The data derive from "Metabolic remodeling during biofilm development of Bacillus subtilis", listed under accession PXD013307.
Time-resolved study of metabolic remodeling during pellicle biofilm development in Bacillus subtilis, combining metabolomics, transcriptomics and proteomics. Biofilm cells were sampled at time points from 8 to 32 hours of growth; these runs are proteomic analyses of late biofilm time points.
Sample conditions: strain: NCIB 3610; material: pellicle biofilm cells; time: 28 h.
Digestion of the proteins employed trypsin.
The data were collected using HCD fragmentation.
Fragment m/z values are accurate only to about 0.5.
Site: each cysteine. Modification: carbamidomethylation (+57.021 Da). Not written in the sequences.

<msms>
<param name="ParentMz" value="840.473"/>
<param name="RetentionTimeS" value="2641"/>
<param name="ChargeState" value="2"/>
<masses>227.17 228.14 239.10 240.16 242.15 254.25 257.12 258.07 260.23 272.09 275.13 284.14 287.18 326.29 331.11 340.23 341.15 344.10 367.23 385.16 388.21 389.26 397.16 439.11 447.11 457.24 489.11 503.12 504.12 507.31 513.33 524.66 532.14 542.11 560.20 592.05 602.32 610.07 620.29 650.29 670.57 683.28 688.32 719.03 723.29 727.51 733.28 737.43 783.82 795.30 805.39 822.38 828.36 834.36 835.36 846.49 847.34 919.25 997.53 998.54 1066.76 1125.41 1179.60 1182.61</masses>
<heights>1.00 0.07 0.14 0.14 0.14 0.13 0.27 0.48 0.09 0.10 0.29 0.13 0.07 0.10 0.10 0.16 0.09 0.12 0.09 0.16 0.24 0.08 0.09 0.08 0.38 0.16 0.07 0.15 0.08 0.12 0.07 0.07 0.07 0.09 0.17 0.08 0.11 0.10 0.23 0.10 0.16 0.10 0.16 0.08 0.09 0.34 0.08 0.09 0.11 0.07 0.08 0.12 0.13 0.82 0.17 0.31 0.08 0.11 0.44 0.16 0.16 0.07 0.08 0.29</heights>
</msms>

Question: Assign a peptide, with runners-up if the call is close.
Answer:
#1 LLLGTGKYPSFDIQK, probability 99%

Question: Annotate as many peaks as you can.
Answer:
* 275.13 = y2
* 388.21 = y3
* 503.12 = y4
* 650.29 = y5
* 737.43 = y6
* 834.36 = y7
* 997.53 = y8
* 1182.61 = y10
* 592.05 = y10++
* 727.51 = y13++
* 783.82 = y14++
* 227.17 = b2
* 340.23 = b3
* 397.16 = b4
* 683.28 = b7
* 846.49 = b8
* 257.12 = y2-H2O
* 258.07 = y2-NH3
* 389.26 = y3 isotope
* 835.36 = y7 isotope
* 847.34 = b8 isotope
* 998.54 = y8 isotope

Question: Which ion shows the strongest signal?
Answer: The peak at m/z 227.17 belongs to b2, i.e. the first 2 residues (LL), charge 1+.

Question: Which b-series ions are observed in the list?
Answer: b2, b3, b4, b7 and b8.

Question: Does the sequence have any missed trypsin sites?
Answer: Yes: after K7 (1 in all).

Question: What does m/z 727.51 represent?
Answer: The peak at m/z 727.51 comes from y13++, that is, the last 13 residues (LGTGKYPSFDIQK), charge 2+.